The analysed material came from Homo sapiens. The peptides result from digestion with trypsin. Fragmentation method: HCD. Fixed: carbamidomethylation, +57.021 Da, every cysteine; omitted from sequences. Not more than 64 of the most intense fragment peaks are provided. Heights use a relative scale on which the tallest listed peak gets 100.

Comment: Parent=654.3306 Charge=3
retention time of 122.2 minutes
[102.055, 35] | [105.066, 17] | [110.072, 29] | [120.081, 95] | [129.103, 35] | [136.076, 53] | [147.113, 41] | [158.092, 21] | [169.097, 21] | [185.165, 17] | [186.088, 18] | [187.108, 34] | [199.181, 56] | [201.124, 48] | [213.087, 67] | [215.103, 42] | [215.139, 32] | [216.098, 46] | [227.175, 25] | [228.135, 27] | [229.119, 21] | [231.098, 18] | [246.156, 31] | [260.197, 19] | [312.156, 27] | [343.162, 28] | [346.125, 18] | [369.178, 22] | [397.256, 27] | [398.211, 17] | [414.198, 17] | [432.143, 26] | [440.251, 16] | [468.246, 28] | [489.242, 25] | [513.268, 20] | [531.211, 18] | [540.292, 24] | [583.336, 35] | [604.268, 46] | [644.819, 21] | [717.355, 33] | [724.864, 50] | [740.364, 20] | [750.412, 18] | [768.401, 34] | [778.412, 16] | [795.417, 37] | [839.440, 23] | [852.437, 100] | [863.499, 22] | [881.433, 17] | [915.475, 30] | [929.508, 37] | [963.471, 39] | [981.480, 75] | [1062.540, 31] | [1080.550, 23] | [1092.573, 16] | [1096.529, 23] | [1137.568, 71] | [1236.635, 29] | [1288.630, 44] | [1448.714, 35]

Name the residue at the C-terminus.
That is lysine (K).

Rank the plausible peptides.
VDINAPDVGVQ[Deamidated]GPDWHLK
Reliability: 99%

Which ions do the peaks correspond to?
| m/z | ion |
|---|---|
| 110.07 | imm(H) |
| 129.10 | y(1)-18 |
| 147.11 | y(1) |
| 187.11 | a(2) |
| 215.10 | b(2) |
| 260.20 | y(2) |
| 312.16 | internal-PDV |
| 343.16 | internal-DIN |
| 369.18 | internal-PDVG |
| 397.26 | y(3) |
| 398.21 | y(6)(2+) |
| 414.20 | internal-DINA |
| 468.25 | internal-PDVGV |
| 513.27 | b(5) |
| 583.34 | y(4) |
| 724.86 | y(13)(2+) |
| 795.42 | y(6) |
| 852.44 | y(7) |
| 881.43 | b(9) |
| 963.47 | b(10)-17 |
| 981.48 | y(8) |
| 1062.54 | y(9)-18 |
| 1080.55 | y(9) |
| 1137.57 | y(10) |
| 1236.64 | y(11) |
| 1448.71 | y(13) |

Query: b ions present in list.
b2, b5 and b9.

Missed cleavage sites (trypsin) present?
The peptide contains none.